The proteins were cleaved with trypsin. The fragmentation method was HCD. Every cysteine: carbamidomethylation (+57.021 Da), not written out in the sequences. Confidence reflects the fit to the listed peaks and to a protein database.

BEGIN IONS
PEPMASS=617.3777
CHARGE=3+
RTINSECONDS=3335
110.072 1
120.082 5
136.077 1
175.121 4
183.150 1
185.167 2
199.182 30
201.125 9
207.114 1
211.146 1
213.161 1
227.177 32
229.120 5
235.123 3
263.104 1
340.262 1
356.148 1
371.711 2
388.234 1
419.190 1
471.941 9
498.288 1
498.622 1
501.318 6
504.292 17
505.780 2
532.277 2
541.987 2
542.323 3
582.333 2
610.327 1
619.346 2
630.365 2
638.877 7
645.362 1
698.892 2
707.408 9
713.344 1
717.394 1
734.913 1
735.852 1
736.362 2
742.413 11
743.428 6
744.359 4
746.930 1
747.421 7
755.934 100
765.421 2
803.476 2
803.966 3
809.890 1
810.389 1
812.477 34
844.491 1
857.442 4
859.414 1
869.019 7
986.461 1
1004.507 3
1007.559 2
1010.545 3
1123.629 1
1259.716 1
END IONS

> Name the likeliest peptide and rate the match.
LIIPHLRYTLEINVR
P(correct): 0.99

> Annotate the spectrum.
175.12 → y1 +R
388.23 → y3 +NV
501.32 → y4 +I
630.37 → y5 +E
844.49 → y7 +TL
1007.56 → y8 +Y
582.33 → y9 2+ +R
638.88 → y10 2+ +L
707.41 → y11 2+ +H
755.93 → y12 2+ +P
504.29 → y12 3+
812.48 → y13 2+ +I
541.99 → y13 3+
869.02 → y14 2+ +I
227.18 → b2 +LI
340.26 → b3 +I
1259.72 → y10-NH3
698.89 → y11-NH3 2+
746.93 → y12-H2O 2+
747.42 → y12-NH3 2+
803.48 → y13-H2O 2+
803.97 → y13-NH3 2+
199.18 → a2
183.15 → internal-IP-CO
211.15 → internal-IP
110.07 → H immonium
136.08 → Y immonium
542.32 → y13 3+ 13C